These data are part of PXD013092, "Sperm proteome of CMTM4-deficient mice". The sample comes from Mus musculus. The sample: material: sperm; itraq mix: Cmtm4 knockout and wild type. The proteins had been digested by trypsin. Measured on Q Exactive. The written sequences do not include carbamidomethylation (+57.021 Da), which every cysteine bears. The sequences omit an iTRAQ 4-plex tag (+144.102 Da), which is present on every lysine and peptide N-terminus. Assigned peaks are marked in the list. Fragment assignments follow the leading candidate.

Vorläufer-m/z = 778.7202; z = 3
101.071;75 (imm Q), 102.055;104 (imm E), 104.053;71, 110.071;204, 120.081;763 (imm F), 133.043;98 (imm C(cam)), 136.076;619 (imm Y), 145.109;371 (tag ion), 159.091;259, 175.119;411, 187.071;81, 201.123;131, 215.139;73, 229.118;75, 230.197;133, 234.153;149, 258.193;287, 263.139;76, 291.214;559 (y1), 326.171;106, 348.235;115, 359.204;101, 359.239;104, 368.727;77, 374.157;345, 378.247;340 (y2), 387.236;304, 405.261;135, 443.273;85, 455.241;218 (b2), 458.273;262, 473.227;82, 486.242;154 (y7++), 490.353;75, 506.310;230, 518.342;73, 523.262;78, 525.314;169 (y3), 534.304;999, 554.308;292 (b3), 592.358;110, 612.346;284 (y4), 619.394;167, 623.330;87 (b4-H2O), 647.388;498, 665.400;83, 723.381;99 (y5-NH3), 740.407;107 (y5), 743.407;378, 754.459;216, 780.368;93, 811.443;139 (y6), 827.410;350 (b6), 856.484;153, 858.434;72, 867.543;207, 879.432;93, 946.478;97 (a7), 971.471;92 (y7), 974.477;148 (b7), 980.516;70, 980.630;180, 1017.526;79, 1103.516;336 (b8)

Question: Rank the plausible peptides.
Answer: YFVSEGFELFCAQSFSK
Probability: 99%
Other contenders: none close

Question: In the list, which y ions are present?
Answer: y1, y2, y3, y4, y5, y6 and y7.

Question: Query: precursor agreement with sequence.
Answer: We calculate m/z 778.7167, so the error is +4.5 ppm.

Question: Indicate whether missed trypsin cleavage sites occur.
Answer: It has none.